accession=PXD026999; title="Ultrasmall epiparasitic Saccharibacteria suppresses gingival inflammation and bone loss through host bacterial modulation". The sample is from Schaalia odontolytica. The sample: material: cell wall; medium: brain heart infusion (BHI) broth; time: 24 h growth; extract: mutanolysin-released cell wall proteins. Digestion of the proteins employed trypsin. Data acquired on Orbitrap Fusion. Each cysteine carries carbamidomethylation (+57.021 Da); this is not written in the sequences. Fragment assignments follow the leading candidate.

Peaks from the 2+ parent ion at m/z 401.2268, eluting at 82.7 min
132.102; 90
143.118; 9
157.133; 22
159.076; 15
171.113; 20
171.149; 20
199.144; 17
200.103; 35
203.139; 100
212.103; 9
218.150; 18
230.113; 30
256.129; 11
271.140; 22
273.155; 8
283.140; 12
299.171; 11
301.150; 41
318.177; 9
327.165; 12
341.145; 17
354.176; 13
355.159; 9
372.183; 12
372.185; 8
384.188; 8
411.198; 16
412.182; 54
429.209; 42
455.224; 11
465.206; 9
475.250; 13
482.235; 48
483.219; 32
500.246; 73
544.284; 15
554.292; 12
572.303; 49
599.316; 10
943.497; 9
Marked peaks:
203.139  y2
132.102  y1
500.246  b6
412.182  b5-17
482.235  b6-18
429.209  b5
301.150  b4
200.103  int(AQ)
483.219  b6-17
230.113  b3
271.140  int(AAQ)
171.113  int(AV)
411.198  b5-18
159.076  b2
283.140  b4-18
299.171  int(QAV)
599.316  b7
143.118  int(AV-28)
212.103  b3-18
273.155  a4
Matches: {"TGAAQAVAL": "99%"}
Modified residues: none; Chemical formula: C34H60N10O12; Theoretical neutral mass: 800.4392 Da; Precursor error: -0.2 ppm; Share of listed intensity explained: 70%; Cleavages seen: 7 of 8; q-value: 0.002; Observed mass: 800.439 Da; Specificity: one end was not made by the enzyme